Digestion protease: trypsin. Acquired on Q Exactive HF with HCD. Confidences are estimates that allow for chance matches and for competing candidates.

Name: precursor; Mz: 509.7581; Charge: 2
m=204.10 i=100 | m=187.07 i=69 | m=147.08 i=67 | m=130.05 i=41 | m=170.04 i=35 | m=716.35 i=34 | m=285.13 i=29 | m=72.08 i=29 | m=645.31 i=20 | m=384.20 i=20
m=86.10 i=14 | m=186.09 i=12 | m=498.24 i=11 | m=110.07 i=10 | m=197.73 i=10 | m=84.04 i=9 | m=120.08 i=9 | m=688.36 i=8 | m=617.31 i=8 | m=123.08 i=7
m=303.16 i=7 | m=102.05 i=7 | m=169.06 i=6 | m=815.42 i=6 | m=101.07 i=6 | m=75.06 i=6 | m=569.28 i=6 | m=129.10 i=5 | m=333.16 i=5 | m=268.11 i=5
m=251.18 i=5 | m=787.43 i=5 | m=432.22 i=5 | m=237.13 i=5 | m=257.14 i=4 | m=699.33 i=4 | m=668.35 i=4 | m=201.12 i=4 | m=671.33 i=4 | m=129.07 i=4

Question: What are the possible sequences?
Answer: FHVNFAVGQ - 0.99

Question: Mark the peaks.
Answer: 72.08 -> V immonium; 84.04 -> Q-NH3 immonium; 101.07 -> Q immonium; 110.07 -> H immonium; 120.08 -> F immonium; 129.07 -> y1-H2O; 130.05 -> y1-NH3; 147.08 -> y1; 186.09 -> y2-H2O; 187.07 -> y2-NH3; 204.10 -> y2; 237.13 -> int(HV); 257.14 -> a2; 285.13 -> b2; 303.16 -> y3; 384.20 -> b3; 432.22 -> int(VNFA); 498.24 -> b4; 645.31 -> b5; 688.36 -> a6; 699.33 -> b6-NH3; 716.35 -> b6; 815.42 -> b7